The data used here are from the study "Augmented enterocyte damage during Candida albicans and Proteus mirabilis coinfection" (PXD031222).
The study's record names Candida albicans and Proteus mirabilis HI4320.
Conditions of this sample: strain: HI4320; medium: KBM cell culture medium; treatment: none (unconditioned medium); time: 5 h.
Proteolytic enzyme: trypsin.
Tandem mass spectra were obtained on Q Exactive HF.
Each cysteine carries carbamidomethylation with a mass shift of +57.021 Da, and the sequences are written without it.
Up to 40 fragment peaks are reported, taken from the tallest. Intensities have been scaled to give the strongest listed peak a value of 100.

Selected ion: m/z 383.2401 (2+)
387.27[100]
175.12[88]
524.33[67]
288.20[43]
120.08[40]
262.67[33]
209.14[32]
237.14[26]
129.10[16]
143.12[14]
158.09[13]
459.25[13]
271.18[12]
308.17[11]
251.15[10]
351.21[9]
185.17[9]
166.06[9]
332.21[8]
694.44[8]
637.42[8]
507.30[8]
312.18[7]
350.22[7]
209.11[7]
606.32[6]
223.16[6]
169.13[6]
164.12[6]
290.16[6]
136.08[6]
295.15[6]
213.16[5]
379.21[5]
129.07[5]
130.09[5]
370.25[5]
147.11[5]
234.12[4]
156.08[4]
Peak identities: 387.27 is y3; 175.12 is y1; 524.33 is y4; 288.20 is y2; 262.67 is y4++; 209.14 is internal HV-CO; 237.14 is internal HV; 158.09 is y1-NH3; 271.18 is y2-NH3; 308.17 is internal GLH; 251.15 is internal LH; 351.21 is a4; 185.17 is internal VL-CO; 694.44 is y6; 637.42 is y5; 507.30 is y4-NH3; 223.16 is internal LH-CO; 213.16 is internal VL; 379.21 is b4; 129.07 is b2; 370.25 is y3-NH3
Peptide call: AGLHVLR (almost certain)
Modifications: none | Calculated monoisotopic mass: 764.4657 Da | Error: -0.1 ppm | Matched intensity: 74% | Bond coverage: 6 of 6 | Source protein: Chaperone protein HscA (hscA, B4EZU4) | Residues: 175-181 | Species: Proteus mirabilis | Precursor neutral mass: 764.466 Da | Residues whose order the peaks leave open: none